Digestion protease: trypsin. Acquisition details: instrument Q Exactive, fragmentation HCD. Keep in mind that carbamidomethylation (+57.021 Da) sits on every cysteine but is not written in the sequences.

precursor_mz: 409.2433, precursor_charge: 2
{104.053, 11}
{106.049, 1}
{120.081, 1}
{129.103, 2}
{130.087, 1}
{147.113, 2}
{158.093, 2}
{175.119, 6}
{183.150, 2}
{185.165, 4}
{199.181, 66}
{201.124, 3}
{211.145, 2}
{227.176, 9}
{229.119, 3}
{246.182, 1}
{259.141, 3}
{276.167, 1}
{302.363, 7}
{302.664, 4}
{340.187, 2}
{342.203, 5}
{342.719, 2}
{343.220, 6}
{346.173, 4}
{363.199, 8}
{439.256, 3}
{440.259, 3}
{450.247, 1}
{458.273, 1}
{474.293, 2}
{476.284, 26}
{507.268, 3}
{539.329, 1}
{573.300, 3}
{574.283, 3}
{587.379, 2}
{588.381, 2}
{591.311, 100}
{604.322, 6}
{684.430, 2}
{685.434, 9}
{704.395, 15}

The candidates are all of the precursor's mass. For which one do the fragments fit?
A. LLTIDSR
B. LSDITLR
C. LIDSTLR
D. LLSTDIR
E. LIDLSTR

Option: E; peptide: LIDLSTR. Totals of matched b and y ions: 4 for A, 3 for B, 6 for C, 4 for D and 8 for E.

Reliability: 0.99
Ion assignments: 591.311 = y5, 199.181 = a2, 476.284 = y4, 704.395 = y6, 227.176 = b2, 363.199 = y3, 175.119 = y1, 342.203 = b3, 346.173 = y3-17, 573.300 = y5-18, 229.119 = internal ID, 201.124 = internal LS, 574.283 = y5-17, 259.141 = y2-17, 158.093 = y1-17, 276.167 = y2, 458.273 = y4-18